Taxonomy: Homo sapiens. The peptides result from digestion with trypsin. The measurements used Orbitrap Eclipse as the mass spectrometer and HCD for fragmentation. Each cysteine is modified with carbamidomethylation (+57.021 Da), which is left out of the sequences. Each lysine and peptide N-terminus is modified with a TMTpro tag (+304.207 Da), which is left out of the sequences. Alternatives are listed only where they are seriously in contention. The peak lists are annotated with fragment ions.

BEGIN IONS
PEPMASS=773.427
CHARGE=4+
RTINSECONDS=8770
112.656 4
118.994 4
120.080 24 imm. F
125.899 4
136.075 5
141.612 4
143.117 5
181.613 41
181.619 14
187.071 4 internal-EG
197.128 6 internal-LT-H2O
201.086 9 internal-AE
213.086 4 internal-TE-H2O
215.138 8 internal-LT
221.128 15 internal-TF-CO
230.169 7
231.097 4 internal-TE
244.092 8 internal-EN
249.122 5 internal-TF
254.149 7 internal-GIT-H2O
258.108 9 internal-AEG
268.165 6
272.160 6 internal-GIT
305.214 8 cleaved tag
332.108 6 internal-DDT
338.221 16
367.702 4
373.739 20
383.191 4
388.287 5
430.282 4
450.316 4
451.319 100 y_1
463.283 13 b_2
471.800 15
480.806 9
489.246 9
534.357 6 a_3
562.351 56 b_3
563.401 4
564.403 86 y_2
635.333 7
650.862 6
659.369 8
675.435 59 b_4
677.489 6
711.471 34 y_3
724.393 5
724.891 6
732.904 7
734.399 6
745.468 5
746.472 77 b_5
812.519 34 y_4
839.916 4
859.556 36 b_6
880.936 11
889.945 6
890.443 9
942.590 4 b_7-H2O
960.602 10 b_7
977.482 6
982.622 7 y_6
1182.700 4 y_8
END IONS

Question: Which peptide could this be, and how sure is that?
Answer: GTVLALTENNFDDTIAEGITFIK (99%)

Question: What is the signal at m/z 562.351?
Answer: m/z 562.351 represents b_3, namely the first 3 residues (GTV), charge 1+.